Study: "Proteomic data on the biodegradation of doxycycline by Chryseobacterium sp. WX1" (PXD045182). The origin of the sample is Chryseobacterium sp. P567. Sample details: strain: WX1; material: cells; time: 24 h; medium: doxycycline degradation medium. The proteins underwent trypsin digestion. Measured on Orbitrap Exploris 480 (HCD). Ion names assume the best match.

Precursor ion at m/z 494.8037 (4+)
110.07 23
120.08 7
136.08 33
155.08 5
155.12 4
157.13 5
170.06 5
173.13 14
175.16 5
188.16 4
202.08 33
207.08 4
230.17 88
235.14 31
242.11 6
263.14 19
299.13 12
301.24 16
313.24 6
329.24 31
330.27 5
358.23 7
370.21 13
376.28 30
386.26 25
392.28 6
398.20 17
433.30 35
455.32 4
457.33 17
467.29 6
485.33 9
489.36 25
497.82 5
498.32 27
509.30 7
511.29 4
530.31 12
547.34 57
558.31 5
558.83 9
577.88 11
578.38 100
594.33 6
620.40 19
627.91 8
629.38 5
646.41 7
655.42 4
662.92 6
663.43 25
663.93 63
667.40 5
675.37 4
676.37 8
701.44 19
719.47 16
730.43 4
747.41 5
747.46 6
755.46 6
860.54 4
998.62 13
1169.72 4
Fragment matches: 376.28 y1, 433.30 y2, 547.34 y3, 646.41 y4, 747.46 y5, 860.54 y6, 263.14 b2, 719.47 b4, 509.30 b8^2, 558.83 b9^2, 530.31 y3-NH3, 730.43 y5-NH3, 998.62 y8-H2O, 235.14 a2, 242.11 int(PGS), 299.13 int(PGSG), 398.20 int(PGSGV), 511.29 int(PGSGVI), 620.40 int(YVK[TMT6plex]), 136.08 imm(Y), 230.17 intact tag
Best match: VYVK[TMT6plex]PGSGVITVNGK[TMT6plex]
Probability correct: 99%
Modified residues: a TMT 6/10/11-plex tag on K4 and a TMT 6/10/11-plex tag on K15; Elemental formula: C85[13C]8H156N20[15N]2O24; Theoretical neutral mass: 1975.1872 Da; Precursor mass error: -0.8 ppm; Cleavages seen: 9 of 14; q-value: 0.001; Protein: Small ribosomal subunit protein uS9 (rpsI, A0A411DHU6); Residues: 17-31; Neutral mass: 1975.186 Da; Order not shown by the fragments: V1-Y2, V3-K4, P5-G8